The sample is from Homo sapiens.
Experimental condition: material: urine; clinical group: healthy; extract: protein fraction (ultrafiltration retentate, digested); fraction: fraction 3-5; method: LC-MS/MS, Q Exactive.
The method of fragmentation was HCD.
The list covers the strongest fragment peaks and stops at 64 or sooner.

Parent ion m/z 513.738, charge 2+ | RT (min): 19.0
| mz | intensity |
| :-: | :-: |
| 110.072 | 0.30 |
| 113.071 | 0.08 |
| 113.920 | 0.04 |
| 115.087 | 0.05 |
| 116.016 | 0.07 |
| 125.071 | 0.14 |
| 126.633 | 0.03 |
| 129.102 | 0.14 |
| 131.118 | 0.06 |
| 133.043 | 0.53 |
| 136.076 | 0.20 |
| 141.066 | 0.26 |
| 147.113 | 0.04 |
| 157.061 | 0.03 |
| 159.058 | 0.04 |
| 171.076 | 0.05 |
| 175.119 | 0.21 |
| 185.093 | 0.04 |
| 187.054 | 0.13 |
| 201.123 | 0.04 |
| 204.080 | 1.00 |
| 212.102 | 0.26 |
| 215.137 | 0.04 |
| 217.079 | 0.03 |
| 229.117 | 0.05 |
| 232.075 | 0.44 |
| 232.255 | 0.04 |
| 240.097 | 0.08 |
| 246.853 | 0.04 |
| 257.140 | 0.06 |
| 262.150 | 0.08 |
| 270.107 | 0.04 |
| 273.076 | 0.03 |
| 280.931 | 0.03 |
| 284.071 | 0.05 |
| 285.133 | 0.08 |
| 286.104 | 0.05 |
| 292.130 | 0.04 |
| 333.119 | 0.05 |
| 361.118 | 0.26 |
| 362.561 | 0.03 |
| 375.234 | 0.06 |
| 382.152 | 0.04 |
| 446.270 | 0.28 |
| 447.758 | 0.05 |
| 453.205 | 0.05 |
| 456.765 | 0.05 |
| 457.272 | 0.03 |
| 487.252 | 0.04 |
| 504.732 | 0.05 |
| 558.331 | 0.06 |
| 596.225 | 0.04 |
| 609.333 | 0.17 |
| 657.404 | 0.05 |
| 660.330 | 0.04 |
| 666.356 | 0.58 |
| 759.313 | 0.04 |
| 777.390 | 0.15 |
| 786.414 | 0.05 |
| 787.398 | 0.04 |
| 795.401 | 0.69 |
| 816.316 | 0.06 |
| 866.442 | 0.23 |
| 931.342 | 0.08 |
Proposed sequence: C(cam)AEGYALSR
Reliability: 99%
Elemental formula: C42H67N13O15S
Matched intensity: 62%
Bonds covered: 8 of 8
Organism: Homo sapiens
Precursor neutral mass: 1025.461 Da
Order taken from the database: none
Explained peaks:
m/z 133.043: a1
m/z 136.076: imm(Y)
m/z 175.119: y1
m/z 201.123: internal LS
m/z 204.080: a2
m/z 232.075: b2
m/z 262.150: y2
m/z 292.130: internal GYA
m/z 333.119: a3
m/z 361.118: b3
m/z 375.234: y3
m/z 446.270: y4
m/z 504.732: p-H2O^2
m/z 609.333: y5
m/z 666.356: y6
m/z 777.390: y7-H2O
m/z 795.401: y7
m/z 866.442: y8